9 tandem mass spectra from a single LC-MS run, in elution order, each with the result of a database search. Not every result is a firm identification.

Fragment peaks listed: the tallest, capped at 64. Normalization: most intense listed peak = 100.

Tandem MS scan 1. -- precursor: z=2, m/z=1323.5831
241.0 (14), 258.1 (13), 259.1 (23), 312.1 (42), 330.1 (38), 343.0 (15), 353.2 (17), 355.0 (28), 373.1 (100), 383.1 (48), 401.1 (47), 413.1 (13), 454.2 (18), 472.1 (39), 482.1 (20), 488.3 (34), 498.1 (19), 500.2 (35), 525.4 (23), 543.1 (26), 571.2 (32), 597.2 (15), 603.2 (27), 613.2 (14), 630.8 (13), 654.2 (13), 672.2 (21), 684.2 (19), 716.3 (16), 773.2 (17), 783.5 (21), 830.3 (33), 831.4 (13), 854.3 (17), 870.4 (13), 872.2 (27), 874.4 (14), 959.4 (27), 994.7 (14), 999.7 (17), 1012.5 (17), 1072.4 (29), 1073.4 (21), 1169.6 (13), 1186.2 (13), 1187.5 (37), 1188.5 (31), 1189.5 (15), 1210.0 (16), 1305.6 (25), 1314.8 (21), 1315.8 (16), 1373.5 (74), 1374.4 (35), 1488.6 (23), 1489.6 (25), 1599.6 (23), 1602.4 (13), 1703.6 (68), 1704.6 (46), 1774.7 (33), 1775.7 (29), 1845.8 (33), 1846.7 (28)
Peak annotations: {"y3": 373.1, "y4": 488.3, "y5": 603.2, "y6": 716.3, "y7": 830.3, "y8": 959.4, "y9": 1072.4, "y10": 1187.5, "y12": 1373.5, "y13": 1488.6, "y15": 1703.6, "y16": 1774.7, "y17": 1845.8, "b2": 259.1, "b3": 330.1, "b4": 401.1, "b5": 500.2, "b6": 571.2, "b7": 672.2, "b9": 872.2, "y2-H2O": 258.1, "y14-NH3": 1599.6, "b2-H2O": 241.0, "b3-H2O": 312.1, "b4-H2O": 383.1, "b5-H2O": 482.1, "b7-H2O": 654.2, "b9-H2O": 854.3, "b11-H2O": 1012.5, "p-H2O++": 1314.8, "y7 13C": 831.4, "y9 13C": 1073.4, "y10 13C": 1188.5, "y12 13C": 1374.4, "y13 13C": 1489.6, "y15 13C": 1704.6, "y16 13C": 1775.7, "y17 13C": 1846.7}
ID: EEAAVATEAASQN[Deamidated]GEDLENLDDPEK (highly likely, 95%)
Organism: Homo sapiens
Measured neutral mass: 2645.152 Da

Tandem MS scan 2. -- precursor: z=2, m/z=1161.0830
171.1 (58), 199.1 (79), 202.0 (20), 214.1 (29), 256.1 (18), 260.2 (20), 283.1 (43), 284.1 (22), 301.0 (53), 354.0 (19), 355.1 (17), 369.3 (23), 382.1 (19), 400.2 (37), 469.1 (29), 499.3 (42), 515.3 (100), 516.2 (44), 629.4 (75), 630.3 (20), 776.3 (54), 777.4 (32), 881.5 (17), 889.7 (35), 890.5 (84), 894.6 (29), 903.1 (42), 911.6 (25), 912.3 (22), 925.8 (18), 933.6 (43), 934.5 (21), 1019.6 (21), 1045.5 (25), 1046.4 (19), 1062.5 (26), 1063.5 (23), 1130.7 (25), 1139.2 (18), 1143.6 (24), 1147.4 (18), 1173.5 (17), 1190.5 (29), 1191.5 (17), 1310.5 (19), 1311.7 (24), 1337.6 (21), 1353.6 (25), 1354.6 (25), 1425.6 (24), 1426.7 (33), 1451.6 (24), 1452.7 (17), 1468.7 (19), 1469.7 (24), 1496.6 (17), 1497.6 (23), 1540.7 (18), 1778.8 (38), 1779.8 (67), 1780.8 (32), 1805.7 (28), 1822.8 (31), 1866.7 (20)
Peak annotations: {"y2": 260.2, "y5": 515.3, "y6": 630.3, "y8": 933.6, "y9": 1062.5, "y10": 1190.5, "y11": 1353.6, "y12": 1468.7, "y16++": 911.6, "b2": 199.1, "b5": 499.3, "b11": 1130.7, "b16": 1805.7, "y9-NH3": 1045.5, "y10-NH3": 1173.5, "y12-NH3": 1451.6, "a2": 171.1, "y5 13C": 516.2, "y8 13C": 934.5, "y9-NH3 13C": 1046.4, "y10 13C": 1191.5, "y11 13C": 1354.6, "y12-NH3 13C": 1452.7}
ID: VVVNSPANADYQERFN[Deamidated]PSALK at M+1 (more likely than not, 65%)
Measured neutral mass: 2320.151 Da (M+1 peak)

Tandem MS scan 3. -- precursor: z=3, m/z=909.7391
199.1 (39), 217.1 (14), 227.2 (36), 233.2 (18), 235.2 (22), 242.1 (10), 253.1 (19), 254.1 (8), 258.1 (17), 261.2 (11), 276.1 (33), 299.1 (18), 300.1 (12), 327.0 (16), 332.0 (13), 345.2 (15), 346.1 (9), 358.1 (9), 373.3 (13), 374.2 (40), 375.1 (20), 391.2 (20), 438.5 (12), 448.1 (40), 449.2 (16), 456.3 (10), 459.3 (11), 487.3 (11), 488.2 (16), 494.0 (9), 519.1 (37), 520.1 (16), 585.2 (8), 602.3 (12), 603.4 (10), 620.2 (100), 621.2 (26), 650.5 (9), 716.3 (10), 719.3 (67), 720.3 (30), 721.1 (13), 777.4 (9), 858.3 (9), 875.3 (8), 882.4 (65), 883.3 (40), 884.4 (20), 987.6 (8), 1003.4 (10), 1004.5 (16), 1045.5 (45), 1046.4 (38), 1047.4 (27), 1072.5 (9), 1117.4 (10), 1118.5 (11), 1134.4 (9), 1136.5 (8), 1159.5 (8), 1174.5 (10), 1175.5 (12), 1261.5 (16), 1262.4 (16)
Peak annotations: {"y2": 276.1, "y3": 391.2, "y4": 448.1, "y5": 519.1, "y6": 620.2, "y7": 719.3, "y8": 882.4, "y9": 1045.5, "y10": 1174.5, "y11": 1261.5, "b2": 227.2, "b3": 374.2, "b4": 487.3, "b7": 875.3, "b8": 1003.4, "b9": 1134.4, "b16++": 1004.5, "y2-H2O": 258.1, "y6-H2O": 602.3, "b20-H2O++": 1159.5, "a2": 199.1, "a4": 459.3, "y4 13C": 449.2, "y5 13C": 520.1, "y6 13C": 621.2, "y7 13C": 720.3, "y8 13C": 883.3, "y11 13C": 1262.4}
ID: ILFINNC[Carbamidomethyl]QMTDDSEYYVTAGDEK at M+1 (highly likely, 85%)
Organism: Homo sapiens
Measured neutral mass: 2726.195 Da (M+1 peak)

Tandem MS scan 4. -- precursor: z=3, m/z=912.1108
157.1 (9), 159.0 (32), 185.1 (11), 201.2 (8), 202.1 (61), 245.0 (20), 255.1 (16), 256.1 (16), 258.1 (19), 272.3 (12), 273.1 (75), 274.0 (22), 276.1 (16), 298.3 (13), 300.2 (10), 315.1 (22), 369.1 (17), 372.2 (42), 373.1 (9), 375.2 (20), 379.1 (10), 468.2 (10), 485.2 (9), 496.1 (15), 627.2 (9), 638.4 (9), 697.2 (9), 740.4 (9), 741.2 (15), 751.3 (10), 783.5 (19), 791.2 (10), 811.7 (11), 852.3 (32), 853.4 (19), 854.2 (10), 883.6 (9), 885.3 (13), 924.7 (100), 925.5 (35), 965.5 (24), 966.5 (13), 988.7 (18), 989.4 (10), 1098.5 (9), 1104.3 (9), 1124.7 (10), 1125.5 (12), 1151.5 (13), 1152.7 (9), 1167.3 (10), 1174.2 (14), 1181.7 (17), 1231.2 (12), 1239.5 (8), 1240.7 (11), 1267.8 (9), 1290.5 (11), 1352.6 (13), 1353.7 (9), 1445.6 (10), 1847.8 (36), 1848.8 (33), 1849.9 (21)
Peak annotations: {"y2": 276.1, "y3": 375.2, "y7": 853.4, "y10": 1239.5, "y17++": 924.7, "y18++": 989.4, "y20++": 1125.5, "b2": 202.1, "b3": 273.1, "b4": 372.2, "b5": 485.2, "b11": 1151.5, "b17++": 885.3, "y2-H2O": 258.1, "b2-NH3": 185.1, "b3-H2O": 255.1, "b3-NH3": 256.1, "b5-NH3": 468.2, "b7-H2O": 740.4, "b9-H2O": 965.5, "a3": 245.0, "imm(W)": 159.0, "b4 13C": 373.1, "y7 13C": 854.2}
ID: NSAVISWKPPADDGGSWITN[Deamidated]YVVEK (less likely, 35%); NSAVISWKPPADDGGSWITNYVVEK at M+1 (less likely, 5%)
Measured neutral mass: 2733.311 Da

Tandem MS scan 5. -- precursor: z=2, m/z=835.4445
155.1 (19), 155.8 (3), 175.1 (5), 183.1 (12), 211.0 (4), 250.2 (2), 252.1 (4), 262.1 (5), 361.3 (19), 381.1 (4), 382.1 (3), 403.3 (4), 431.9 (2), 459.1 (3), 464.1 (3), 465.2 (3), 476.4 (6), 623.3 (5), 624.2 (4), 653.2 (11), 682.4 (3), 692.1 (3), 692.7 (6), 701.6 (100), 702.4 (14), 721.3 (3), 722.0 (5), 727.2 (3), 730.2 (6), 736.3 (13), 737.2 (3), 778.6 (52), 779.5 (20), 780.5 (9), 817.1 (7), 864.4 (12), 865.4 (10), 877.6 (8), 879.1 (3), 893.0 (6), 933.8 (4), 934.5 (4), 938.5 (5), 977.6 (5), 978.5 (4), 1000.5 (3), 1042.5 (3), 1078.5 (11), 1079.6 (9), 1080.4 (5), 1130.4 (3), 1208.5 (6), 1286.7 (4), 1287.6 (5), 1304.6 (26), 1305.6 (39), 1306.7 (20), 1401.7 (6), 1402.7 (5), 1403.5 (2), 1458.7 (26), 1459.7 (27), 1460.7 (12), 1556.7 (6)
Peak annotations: {"y1": 175.1, "y2": 262.1, "y3": 361.3, "y5": 623.3, "y6": 736.3, "y7": 865.4, "y9": 1079.6, "y10": 1208.5, "y11": 1305.6, "y11++": 653.2, "y12++": 701.6, "y13": 1459.7, "y14": 1556.7, "y14++": 778.6, "b2": 211.0, "b9": 934.5, "y11-H2O": 1287.6, "y13-H2O++": 721.3, "b3-H2O": 250.2, "a2": 183.1, "y6 13C": 737.2, "y11 13C": 1306.7, "y13 13C": 1460.7}
ID: IPGPPETLQ[Deamidated]IFDVSR (almost certain, 98%)
Organism: Homo sapiens
Measured neutral mass: 1668.874 Da

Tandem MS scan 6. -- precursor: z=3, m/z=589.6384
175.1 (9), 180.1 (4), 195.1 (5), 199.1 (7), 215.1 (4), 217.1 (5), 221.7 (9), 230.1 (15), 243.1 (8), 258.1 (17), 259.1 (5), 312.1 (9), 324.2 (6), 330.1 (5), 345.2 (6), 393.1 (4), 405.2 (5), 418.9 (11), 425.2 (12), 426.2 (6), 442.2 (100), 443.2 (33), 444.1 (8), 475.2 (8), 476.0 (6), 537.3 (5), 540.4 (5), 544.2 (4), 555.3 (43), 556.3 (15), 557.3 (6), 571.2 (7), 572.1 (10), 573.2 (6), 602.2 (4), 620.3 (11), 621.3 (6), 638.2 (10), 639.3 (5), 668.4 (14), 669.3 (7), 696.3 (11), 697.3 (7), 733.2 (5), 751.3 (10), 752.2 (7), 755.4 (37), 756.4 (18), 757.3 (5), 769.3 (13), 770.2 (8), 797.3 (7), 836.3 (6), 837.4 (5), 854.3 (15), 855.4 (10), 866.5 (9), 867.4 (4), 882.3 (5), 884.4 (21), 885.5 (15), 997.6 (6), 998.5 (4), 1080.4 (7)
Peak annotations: {"y1": 175.1, "y3": 345.2, "y4": 442.2, "y4++": 221.7, "y5": 555.3, "y6": 668.4, "y7": 755.4, "y8": 884.4, "y9": 997.6, "b2": 230.1, "b3": 393.1, "b6": 638.2, "b7": 769.3, "b8": 882.3, "y4-NH3": 425.2, "y5-H2O": 537.3, "y8-H2O": 866.5, "b6-H2O": 620.3, "b7-H2O": 751.3, "b10-H2O": 1080.4, "y4 13C": 443.2, "y5 13C": 556.3, "b6 13C": 639.3, "y6 13C": 669.3, "y7 13C": 756.4, "b7 13C": 770.2, "y8 13C": 885.5, "y9 13C": 998.5}
ID: TQYSSAMLESLLPGIR at M+1 (about even, 55%)
Measured neutral mass: 1765.893 Da (M+1 peak)

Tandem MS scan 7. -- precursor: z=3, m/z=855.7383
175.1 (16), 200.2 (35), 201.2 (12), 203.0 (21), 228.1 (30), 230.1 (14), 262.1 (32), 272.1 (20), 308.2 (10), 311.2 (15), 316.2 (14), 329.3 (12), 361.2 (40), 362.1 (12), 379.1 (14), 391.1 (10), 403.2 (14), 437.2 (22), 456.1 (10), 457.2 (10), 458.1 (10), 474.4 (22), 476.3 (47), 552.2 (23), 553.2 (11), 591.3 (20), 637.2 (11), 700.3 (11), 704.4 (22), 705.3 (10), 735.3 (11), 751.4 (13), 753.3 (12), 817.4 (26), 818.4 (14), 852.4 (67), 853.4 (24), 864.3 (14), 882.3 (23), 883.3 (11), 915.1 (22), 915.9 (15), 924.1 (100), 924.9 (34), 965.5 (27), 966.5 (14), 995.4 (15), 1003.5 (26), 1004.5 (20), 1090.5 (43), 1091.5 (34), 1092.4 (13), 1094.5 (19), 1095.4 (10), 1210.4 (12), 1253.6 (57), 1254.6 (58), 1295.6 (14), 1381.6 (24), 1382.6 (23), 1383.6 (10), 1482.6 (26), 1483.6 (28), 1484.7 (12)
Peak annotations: {"y2": 262.1, "y3": 361.2, "y4": 474.4, "y6": 751.4, "y7": 852.4, "y8": 965.5, "y9": 1094.5, "y10++": 591.3, "y12": 1295.6, "y17++": 924.1, "b2": 203.0, "b3": 316.2, "b4": 403.2, "y4-NH3": 457.2, "b6-H2O": 700.3, "a2": 175.1, "y3 13C": 362.1, "y7 13C": 853.4, "y8 13C": 966.5, "y9 13C": 1095.4}
ID: AMLSWEPPLEDGGSEITNYIVDK at M+1 (about even, 50%)
Measured neutral mass: 2564.193 Da (M+1 peak)

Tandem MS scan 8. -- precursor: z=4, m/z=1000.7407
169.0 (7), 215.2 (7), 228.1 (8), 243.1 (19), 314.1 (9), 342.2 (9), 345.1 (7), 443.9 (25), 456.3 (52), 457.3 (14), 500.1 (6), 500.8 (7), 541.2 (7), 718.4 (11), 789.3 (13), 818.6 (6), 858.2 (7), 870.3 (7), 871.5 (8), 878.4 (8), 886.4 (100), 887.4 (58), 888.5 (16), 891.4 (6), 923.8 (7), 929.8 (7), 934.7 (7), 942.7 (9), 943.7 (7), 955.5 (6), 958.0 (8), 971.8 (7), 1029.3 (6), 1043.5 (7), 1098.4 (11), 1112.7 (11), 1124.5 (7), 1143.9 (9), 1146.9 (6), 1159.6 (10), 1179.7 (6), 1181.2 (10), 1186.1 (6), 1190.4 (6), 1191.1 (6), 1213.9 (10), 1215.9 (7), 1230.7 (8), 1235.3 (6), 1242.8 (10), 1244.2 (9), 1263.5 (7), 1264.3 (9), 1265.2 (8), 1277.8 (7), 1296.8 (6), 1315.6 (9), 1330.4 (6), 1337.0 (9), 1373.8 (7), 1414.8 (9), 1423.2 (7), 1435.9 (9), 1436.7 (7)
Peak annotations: {"y4": 456.3, "y6": 718.4, "y7": 789.3, "y8": 886.4, "y8++": 443.9, "y10": 1112.7, "b3": 243.1, "b4": 342.2, "b6": 541.2, "b25++": 1337.0, "b32+++": 1143.9, "y4 13C": 457.3, "y8 13C": 887.4}
ID: GGQVQASRGYLEDEHAAAHAEEAFFNTILPAFDPALR at M+1 (less likely, 20%); GGQVQASR[Deamidated]GYLEDEHAAAHAEEAFFNTILPAFDPALR (less likely, 15%)
A deamidated peptide is hard to tell from a heavier isotope of the unmodified one.
Measured neutral mass: 3998.934 Da (M+1 peak)

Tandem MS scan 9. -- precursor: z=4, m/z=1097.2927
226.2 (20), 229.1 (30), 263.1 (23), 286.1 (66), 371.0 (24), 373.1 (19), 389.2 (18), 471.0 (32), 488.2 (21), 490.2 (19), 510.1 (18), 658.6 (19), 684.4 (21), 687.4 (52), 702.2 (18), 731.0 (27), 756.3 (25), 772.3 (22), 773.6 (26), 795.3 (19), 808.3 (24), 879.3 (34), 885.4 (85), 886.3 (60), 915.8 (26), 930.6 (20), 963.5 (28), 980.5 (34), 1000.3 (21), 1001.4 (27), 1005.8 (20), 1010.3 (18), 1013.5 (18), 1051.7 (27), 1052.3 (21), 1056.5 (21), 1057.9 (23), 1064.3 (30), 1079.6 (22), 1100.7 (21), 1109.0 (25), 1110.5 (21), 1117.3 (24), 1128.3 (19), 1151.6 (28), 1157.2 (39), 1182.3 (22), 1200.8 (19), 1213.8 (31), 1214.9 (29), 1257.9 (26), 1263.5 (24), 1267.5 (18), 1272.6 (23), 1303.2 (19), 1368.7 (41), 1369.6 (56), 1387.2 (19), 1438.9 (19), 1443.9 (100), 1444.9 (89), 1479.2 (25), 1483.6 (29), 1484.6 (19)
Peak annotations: {"y5": 687.4, "y7": 885.4, "y12": 1368.7, "y21++": 1157.2, "y22++": 1213.8, "y27++": 1479.2, "b3": 286.1, "b10-NH3": 1056.5, "b14-NH3": 1483.6, "y25+++ or a9": 930.6, "y26++ or y39+++": 1443.9, "y7 13C": 886.3, "b14-NH3 13C": 1484.6}
ID: GLDLQGFLNDLENAPEFSIVVLHACAHNPTGIDPTPEQWK (highly likely, 90%)
Organism: Homo sapiens
Measured neutral mass: 4385.142 Da

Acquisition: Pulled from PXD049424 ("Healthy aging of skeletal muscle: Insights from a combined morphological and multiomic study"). Sample species: Homo sapiens. Sample conditions: material: skeletal muscle biopsy; clinical group: healthy (no neuromuscular disorder); extract: whole tissue protein lysate, tryptic digest. The digest was prepared with trypsin. Setup: Orbitrap Fusion Lumos, HCD. The fragment scans are low resolution (about ±0.5 m/z).